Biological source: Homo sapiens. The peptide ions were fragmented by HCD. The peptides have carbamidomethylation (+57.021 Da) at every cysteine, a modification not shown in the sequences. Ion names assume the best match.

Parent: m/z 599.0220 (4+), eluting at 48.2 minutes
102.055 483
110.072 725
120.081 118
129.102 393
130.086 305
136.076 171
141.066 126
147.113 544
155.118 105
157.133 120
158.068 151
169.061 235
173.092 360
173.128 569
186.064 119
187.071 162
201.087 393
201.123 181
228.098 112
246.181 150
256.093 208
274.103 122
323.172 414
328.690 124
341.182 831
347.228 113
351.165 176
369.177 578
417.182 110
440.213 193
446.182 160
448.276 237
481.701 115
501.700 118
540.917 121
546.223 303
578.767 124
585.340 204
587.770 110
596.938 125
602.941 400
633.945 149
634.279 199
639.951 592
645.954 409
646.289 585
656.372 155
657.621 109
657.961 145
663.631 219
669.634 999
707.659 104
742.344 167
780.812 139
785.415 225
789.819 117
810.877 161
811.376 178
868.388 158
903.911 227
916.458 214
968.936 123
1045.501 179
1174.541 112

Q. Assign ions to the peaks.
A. 147.113: y(1)+ | 246.181: y(2)+ | 347.228: y(3)+ | 448.276: y(4)+ | 585.340: y(5)+ | 656.372: y(6)+ | 328.690: y(6)++ | 785.415: y(7)+ | 916.458: y(8)+ | 1045.501: y(9)+ | 1174.541: y(10)+ | 587.770: y(10)++ | 742.344: y(13)++ | 810.877: y(14)++ | 540.917: y(14)+++ | 868.388: y(15)++ | 903.911: y(16)++ | 602.941: y(16)+++ | 645.954: y(17)+++ | 669.634: y(18)+++ | 187.071: b(2)+ | 274.103: b(3)+ | 129.102: y(1)-H2O+ | 130.086: y(1)-NH3+ | 578.767: y(10)-H2O++ | 169.061: b(2)-H2O+ | 256.093: b(3)-H2O+ | 369.177: b(4)-H2O+ | 440.213: b(5)-H2O+ | 102.055: a(1)+ | 173.092: TA internal | 173.128: SL-CO internal | 201.087: AE internal | 201.123: SL internal | 110.072: immonium H | 646.289: y(17)+++ isotope | 811.376: y(14)++ isotope

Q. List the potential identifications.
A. EGSLAEADHTAHEEMEAHTTVK
Posterior probability: 99%